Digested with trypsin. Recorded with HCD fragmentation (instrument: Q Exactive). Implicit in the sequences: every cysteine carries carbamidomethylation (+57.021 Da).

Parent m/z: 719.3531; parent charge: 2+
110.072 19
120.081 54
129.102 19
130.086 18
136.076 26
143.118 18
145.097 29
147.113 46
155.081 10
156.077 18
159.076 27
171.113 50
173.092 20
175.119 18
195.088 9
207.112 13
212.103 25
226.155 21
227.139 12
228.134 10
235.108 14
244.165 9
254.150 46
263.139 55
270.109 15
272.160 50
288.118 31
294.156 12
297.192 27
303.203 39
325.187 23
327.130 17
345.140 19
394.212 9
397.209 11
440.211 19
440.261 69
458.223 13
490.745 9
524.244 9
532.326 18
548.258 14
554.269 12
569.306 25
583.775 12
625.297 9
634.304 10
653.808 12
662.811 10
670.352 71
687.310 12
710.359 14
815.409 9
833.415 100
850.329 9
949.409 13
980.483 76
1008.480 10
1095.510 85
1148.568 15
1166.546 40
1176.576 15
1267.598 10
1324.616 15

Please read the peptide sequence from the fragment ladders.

The neutral mass of the precursor (m/z 719.3531, 2+) is 1436.692 Da.

y-ion ladder, read starting at the C-terminus, from H2O plus a proton (19.018):
y1 147.113: +128.095 = K
y ion 303.203: +156.090 = maybe R, or G + V; order not shown
y ion 440.261: +137.058 = H
y ion 569.306: +129.045 = E
y ion 670.352: +101.046 = T
y ion 833.415: +163.063 = Y
y ion 980.483: +147.068 = F
y ion 1095.510: +115.027 = D
y ion 1166.546: +71.036 = A
y ion 1267.598: +101.052 = T
y ion 1324.616: +57.018 = G
From: last y ion; to: whole peptide (MH+); difference: 113.08 = L/I

Start at 1.007 (a proton) and follow the b series from the N-terminus:
b2 171.113: +170.106 = maybe A + V, or G + L/I; order not shown
b3 272.160: +101.047 = T
b ion 458.223: +186.063 = maybe W, or A + D, or E + G; order not shown

Putting the steps together: LGTADFYTEH(156.090 Da)K. This is not a full sequence. L = Leu or Ile.

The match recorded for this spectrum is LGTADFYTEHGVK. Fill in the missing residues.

The gap of 156.090 is GV, calculated 156.090.
Peptide mass: 1436.694 Da (calculated).

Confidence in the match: 99%
Annotated peaks:
147.113	y1
303.203	y3
440.261	y4
569.306	y5
670.352	y6
833.415	y7
980.483	y8
490.745	y8++
1095.510	y9
548.258	y9++
1166.546	y10
583.775	y10++
1267.598	y11
634.304	y11++
1324.616	y12
662.811	y12++
171.113	b2
272.160	b3
458.223	b5
129.102	y1-H2O
130.086	y1-NH3
815.409	y7-H2O
625.297	y11-H2O++
653.808	y12-H2O++
254.150	b3-H2O
325.187	b4-H2O
440.211	b5-H2O
143.118	a2
244.165	a3
145.097	internal TA-CO
155.081	internal TA-H2O
159.076	internal GT
173.092	internal TA
195.088	internal HG
270.109	internal TAD-H2O
288.118	internal TAD
294.156	internal HGV
345.140	internal GTAD
110.072	H immonium
120.081	F immonium
136.076	Y immonium